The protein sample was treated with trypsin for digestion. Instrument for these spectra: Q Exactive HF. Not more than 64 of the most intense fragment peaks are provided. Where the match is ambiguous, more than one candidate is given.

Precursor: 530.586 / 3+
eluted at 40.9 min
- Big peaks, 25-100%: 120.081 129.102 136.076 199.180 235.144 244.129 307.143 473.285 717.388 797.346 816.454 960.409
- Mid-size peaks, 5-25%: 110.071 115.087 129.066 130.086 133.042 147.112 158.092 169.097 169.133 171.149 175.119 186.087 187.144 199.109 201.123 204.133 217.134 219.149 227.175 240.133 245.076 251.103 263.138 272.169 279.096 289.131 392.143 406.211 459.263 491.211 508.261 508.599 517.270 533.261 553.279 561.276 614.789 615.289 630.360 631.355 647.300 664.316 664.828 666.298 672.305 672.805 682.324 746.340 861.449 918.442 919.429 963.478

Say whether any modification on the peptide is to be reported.
No reportable modification.

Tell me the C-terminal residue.
Lysine, K.

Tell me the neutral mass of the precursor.
1588.736 Da, where the mass equals 3 times (m/z − 1.00728).

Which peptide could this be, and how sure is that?
- VFDYFDNKYGHGK, confident

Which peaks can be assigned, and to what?
| m/z | ion |
|---|---|
| 147.112 | y_1 |
| 204.133 | y_2 |
| 561.276 | y_5 |
| 918.442 | y_8 |
| 533.261 | y_9++ |
| 614.789 | y_10++ |
| 672.305 | b_5 |
| 129.102 | y_1-H2O |
| 130.086 | y_1-NH3 |
| 219.149 | a_2 |
| 406.211 | internal NKY |
| 110.071 | immonium H |
| 120.081 | immonium F |
| 136.076 | immonium Y |
| 615.289 | y_10++ 13C |
Further peaks fit a co-eluting peptide: SGVVSIENVR [z=2] - y_1 175.119, b_3 244.129, y_4 517.270, y_5 630.360, y_6 717.388, y_7 816.454